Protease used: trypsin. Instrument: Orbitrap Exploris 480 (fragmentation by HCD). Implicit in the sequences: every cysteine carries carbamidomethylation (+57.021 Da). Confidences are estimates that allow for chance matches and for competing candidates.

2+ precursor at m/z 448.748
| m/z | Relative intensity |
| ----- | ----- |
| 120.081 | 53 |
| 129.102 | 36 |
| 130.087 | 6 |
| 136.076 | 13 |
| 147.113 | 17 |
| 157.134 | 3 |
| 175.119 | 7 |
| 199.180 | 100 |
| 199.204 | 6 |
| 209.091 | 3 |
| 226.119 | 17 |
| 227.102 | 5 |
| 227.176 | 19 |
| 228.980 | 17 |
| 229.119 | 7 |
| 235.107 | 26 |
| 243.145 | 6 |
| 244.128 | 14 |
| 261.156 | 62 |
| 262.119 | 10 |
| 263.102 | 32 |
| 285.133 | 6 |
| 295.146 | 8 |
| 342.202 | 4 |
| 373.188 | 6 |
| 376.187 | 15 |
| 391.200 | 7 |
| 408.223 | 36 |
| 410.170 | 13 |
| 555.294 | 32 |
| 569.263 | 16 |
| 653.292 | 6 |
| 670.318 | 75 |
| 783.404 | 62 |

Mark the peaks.
120.081 immonium F | 129.102 y1-H2O | 130.087 y1-NH3 | 147.113 y1 | 199.180 a2 | 227.176 b2 | 229.119 LD internal | 235.107 DF-CO internal | 243.145 y2-H2O | 244.128 y2-NH3 | 261.156 y2 | 262.119 FN internal | 263.102 DF internal | 295.146 FF internal | 342.202 b3 | 376.187 LDF internal | 391.200 y3-NH3 | 408.223 y3 | 410.170 DFF internal | 555.294 y4 | 653.292 y5-NH3 | 670.318 y5 | 783.404 y6

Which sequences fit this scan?
- ILDFFNK [high]

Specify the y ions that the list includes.
y1, y2, y3, y4, y5 and y6.

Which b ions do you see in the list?
b2 and b3.

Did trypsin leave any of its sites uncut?
Zero.

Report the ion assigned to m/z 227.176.
At m/z 227.176: b2, corresponding to the first 2 residues (IL), charge 1+.